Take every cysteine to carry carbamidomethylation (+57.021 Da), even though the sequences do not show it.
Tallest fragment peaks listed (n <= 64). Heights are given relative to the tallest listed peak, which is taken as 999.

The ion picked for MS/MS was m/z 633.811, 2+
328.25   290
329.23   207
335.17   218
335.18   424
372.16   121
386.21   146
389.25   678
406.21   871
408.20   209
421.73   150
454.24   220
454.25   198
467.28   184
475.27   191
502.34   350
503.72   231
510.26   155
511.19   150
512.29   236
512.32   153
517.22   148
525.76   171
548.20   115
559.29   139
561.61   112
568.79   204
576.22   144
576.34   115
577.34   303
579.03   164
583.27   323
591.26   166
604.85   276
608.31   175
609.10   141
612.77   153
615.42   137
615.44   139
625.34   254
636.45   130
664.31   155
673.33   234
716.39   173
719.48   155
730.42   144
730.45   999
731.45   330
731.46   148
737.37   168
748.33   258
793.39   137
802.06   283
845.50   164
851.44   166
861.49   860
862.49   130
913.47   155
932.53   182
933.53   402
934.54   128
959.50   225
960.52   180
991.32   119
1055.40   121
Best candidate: NGYAMDLIGGGAK (99%)
Formula: C54H87N15O18S
Calculated monoisotopic mass: 1265.6074 Da
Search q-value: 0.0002
Protein: NPC intracellular sterol transporter 1-related protein 1 (NCR1, Q12200)
Location: 165-177
Protein's organism: Saccharomyces cerevisiae
Peptide ends: one end was not made by the enzyme
Peak labels: y5 (389.25); y6 (502.34); y7 (615.44); y8 (730.45); y9 (861.49); y10 (932.53); b3 (335.18); b4 (406.21); b7-NH3 (748.33); y8+i (731.45); y9+i (862.49)

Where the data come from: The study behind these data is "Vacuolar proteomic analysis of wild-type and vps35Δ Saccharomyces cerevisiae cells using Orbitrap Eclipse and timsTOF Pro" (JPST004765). Material from Saccharomyces cerevisiae was analysed. The sample: strain: BY4741; material: isolated vacuoles; genotype: wild type; time: stationary phase. The digesting enzyme was trypsin. Fragment tolerance: 0.5 m/z.